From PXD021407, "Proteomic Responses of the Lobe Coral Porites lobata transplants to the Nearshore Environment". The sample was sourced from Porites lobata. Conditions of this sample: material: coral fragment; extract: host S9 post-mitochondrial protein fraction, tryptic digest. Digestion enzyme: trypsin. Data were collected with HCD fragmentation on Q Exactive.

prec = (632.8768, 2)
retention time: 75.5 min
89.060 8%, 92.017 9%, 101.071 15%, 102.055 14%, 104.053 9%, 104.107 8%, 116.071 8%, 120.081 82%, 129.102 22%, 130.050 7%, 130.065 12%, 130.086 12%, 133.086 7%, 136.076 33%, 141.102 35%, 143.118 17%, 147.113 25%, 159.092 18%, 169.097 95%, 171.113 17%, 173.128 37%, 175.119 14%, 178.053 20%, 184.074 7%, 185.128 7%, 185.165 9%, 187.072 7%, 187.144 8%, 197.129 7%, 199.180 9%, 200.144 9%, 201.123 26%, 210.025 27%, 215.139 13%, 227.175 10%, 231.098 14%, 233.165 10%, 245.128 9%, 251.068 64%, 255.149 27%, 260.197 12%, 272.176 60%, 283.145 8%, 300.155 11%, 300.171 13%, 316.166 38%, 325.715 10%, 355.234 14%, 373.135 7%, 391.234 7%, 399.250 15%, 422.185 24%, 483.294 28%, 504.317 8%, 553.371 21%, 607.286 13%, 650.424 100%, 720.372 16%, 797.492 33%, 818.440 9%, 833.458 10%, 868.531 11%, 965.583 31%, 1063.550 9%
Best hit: WLPAFPPPVIK (99%)
PTMs: none | Precursor error: +0.9 ppm | Cleavages seen: 7 of 10 | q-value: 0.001 | Residues whose order the peaks leave open: W1-L2, P7-V9
Fragment ions:
- 147.113: y1
- 260.197: y2
- 553.371: y5
- 650.424: y6
- 325.715: y6++
- 797.492: y7
- 399.250: y7++
- 868.531: y8
- 965.583: y9
- 483.294: y9++
- 300.171: b2
- 129.102: y1-H2O
- 130.086: y1-NH3
- 272.176: a2
- 316.166: internal PAF
- 391.234: internal PPPV
- 504.317: internal PPPVI
- 120.081: F immonium
- 159.092: W immonium
Another precursor seems to contribute: SITEIITAMER [z=2] - y1 175.119, b2 201.123, y5 607.286, y6 720.372, y7 833.458, y9 1063.550